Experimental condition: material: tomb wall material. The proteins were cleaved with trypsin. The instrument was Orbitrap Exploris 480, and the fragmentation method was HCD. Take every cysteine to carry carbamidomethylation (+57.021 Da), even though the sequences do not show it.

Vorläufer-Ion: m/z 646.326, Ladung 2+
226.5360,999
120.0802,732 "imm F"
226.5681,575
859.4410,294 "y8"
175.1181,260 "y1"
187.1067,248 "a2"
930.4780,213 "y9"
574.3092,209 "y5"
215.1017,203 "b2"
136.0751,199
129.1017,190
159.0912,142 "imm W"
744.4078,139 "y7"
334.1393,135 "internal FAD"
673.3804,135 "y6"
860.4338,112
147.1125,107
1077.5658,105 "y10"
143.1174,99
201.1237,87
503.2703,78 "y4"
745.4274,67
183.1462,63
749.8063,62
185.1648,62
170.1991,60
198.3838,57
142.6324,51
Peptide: DVFADAVAWAAR [confident, 99%]
Formula: C59H86N16O17
Calculated mass: 1290.6357 Da
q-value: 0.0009
Neutral mass: 1290.637 Da